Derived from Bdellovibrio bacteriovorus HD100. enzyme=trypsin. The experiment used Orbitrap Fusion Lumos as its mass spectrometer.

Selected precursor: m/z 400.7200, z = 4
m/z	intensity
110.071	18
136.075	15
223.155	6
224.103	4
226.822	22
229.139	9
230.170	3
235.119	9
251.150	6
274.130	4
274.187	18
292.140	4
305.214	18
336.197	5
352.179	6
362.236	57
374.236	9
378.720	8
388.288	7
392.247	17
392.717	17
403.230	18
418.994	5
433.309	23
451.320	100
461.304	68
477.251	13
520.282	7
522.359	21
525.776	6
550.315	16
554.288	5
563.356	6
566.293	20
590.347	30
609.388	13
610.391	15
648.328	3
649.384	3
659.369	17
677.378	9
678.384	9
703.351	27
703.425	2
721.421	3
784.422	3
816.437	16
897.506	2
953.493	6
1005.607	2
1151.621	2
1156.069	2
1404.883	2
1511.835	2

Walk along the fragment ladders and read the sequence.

Given a precursor m/z of 400.7200 and a charge of 4+, the neutral mass equals 1598.851 Da.

y series, read from the C-terminus, beginning at water plus a proton (19.018):
y2 274.187: +255.169 = a gap (could be R + V, in either order)
y3 403.230: +129.043 = E
y4 566.293: +163.063 = Y
y5 703.351: +137.058 = H
y6 816.437: +113.086 = L/I
y7 953.493: +137.056 = H
The gap from the last y ion to the whole peptide (MH+) is 646.37, which corresponds to a stretch that the mass alone does not identify

Stepping through the b ions from the N-terminus, beginning from a proton (1.007):
b1 392.247: +391.240 = S with the terminal +304.21
b3 550.315: +158.068 = a gap (could be A + S, or G + T, in either order)
b5 784.422: +234.107 = a gap (could be A + Y, or F + S, or H + P, in either order)
b6 897.506: +113.084 = L/I

Between the cleavages of b 550.315 and y 953.493, by the precursor mass: 97.06 = P

Together the steps give [TMTpro]-S<gap 158.068>PHLHYE<gap 255.169>, with each open stretch written as its mass. I and L are not distinguished.

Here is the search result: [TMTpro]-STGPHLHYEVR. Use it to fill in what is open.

158.068: TG, 158.069 by calculation
255.169: VR, 255.170 by calculation
Its calculated mass is 1598.849 Da, and the precursor gives 1598.851.

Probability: 99%
Annotation: 703.351: y5 | 566.293: y4 | 274.187: y2 | 305.214: whole tag | 110.071: H immonium | 403.230: y3 | 392.247: b1 | 392.717: b5 2+ | 550.315: b3 | 816.437: y6 | 136.075: Y immonium | 477.251: y7 2+ | 235.119: y5 3+ | 953.493: y7 | 352.179: y5 2+ | 525.776: y8 2+ | 554.288: y9 2+ | 292.140: internal GPH | 784.422: b5 | 648.328: internal PHLHY | 897.506: b6